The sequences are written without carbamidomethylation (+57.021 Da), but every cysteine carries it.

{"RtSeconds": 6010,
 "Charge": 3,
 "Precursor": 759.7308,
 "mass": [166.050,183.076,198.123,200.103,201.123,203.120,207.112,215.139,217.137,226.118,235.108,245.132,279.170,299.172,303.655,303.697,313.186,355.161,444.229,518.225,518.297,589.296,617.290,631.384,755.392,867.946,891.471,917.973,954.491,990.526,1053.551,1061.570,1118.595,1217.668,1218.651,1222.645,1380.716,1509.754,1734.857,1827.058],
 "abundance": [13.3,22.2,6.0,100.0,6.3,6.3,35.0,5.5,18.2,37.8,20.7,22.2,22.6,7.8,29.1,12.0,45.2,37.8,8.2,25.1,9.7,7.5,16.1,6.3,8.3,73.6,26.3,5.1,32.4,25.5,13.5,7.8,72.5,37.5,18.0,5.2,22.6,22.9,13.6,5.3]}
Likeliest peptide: AQIMVPQEYVGAVMELSQRK 99%
Molecular formula: C99H165N27O30S2
Monoisotopic mass: 2276.1657 Da
Bonds covered: 13 of 19
Source protein: Elongation factor 4 (lepA, Q8DTF3)
Residues: 415-434
Peak labels:
200.103,b2
867.946,y15²⁺
1118.595,y10
313.186,b3
226.118,int PQ
355.161,int PQE
1217.668,y11
891.471,y7
990.526,y8
518.225,int PQEY
1509.754,y13
1380.716,y12
245.132,int IM
183.076,b2-NH3
217.137,int IM-CO
617.290,int PQEYV
1734.857,y15
518.297,y4
755.392,y13²⁺
444.229,b4
1061.570,y9
631.384,y5
201.123,int LS
198.123,int PQ-CO

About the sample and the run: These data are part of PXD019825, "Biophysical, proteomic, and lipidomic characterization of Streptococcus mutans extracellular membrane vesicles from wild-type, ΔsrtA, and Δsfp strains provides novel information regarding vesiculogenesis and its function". The specimen is from Streptococcus mutans serotype C. Conditions of this sample: material: cytoplasmic membrane; medium: Terleckyj defined medium; genotype: wild type. Protease: trypsin. Instrument | Q Exactive HF.